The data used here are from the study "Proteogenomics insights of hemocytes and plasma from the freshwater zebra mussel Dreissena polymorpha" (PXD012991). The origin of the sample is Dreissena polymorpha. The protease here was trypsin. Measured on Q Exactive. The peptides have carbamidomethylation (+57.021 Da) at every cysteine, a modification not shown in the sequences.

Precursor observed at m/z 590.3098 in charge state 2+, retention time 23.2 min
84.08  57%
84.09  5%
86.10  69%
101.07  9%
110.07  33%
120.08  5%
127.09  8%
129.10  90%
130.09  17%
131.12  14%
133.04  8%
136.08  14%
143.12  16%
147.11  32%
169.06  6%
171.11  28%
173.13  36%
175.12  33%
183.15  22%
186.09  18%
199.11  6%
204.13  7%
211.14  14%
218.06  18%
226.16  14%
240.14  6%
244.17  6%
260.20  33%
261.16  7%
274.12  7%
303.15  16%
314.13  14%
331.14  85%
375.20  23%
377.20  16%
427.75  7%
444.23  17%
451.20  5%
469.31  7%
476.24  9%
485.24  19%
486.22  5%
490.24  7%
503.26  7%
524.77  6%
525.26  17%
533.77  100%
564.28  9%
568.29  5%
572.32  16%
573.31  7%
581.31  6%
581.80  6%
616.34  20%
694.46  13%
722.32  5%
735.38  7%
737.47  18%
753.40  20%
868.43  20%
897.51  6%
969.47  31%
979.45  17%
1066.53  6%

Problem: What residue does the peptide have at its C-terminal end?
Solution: The residue is lysine (K).

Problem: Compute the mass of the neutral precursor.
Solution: Evaluating 2 × (m/z − 1.00728) gives 1178.605 Da.

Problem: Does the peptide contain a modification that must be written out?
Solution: The answer is no.

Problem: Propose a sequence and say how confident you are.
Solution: LPTDHLQNGGK - firm

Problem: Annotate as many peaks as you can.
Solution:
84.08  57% [immonium K-NH3]
84.09  5% [?]
86.10  69% [immonium L/I]
101.07  9% [immonium Q]
110.07  33% [immonium H]
120.08  5% [?]
127.09  8% [?]
129.10  90% [y1-H2O]
130.09  17% [y1-NH3]
131.12  14% [?]
133.04  8% [?]
136.08  14% [?]
143.12  16% [?]
147.11  32% [y1]
169.06  6% [?]
171.11  28% [internal PT-CO]
173.13  36% [?]
175.12  33% [?]
183.15  22% [a2]
186.09  18% [?]
199.11  6% [internal PT]
204.13  7% [y2]
211.14  14% [b2]
218.06  18% [?]
226.16  14% [?]
240.14  6% [?]
244.17  6% [?]
260.20  33% [?]
261.16  7% [y3]
274.12  7% [?]
303.15  16% [?]
314.13  14% [internal PTD]
331.14  85% [?]
375.20  23% [y4]
377.20  16% [y7^2]
427.75  7% [?]
444.23  17% [?]
451.20  5% [internal PTDH]
469.31  7% [?]
476.24  9% [y9-H2O^2]
485.24  19% [y9^2]
486.22  5% [y5-NH3]
490.24  7% [?]
503.26  7% [y5]
524.77  6% [y10-H2O^2]
525.26  17% [y10-NH3^2]
533.77  100% [y10^2]
564.28  9% [b5]
568.29  5% [?]
572.32  16% [?]
573.31  7% [?]
581.31  6% [precursor-H2O^2]
581.80  6% [precursor-NH3^2]
616.34  20% [y6]
694.46  13% [?]
722.32  5% [?]
735.38  7% [?]
737.47  18% [?]
753.40  20% [y7]
868.43  20% [y8]
897.51  6% [?]
969.47  31% [y9]
979.45  17% [?]
1066.53  6% [y10]

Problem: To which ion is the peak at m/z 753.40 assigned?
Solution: mz=753.40; ion=y7; description=the last 7 residues (HLQNGGK), charge 1+

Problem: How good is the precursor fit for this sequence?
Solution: The computed m/z is 590.3095; the error is therefore +0.6 ppm.